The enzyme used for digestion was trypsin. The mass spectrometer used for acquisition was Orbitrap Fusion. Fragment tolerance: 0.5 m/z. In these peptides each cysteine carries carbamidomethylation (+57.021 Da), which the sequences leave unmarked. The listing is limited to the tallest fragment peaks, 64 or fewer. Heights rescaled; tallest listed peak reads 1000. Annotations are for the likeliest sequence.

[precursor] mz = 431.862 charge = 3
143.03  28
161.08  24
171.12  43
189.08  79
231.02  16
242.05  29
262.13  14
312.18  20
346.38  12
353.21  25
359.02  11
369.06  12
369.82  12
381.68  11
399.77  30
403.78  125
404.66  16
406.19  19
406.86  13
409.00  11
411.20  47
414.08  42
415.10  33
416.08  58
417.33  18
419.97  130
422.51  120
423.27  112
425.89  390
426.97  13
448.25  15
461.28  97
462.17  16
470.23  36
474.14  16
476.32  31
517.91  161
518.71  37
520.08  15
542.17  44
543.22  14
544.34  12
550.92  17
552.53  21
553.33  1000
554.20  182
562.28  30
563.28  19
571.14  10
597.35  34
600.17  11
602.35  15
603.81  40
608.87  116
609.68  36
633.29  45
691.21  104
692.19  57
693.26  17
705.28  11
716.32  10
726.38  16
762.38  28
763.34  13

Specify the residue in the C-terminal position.
R, that is, arginine.

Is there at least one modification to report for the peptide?
Nope.

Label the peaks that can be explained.
- 553.33: y9²⁺
- 425.89: precursor-H2O³⁺
- 517.91: y8²⁺
- 403.78: y6²⁺
- 461.28: y7²⁺
- 189.08: b2
- 542.17: y4
- 171.12: b2-H2O
- 603.81: y10²⁺
- 470.23: b5-H2O
- 242.05: b3-H2O
- 353.21: y5²⁺
- 161.08: a2
- 543.22: y4+i

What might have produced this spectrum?
STAIDTYDDHR (99%)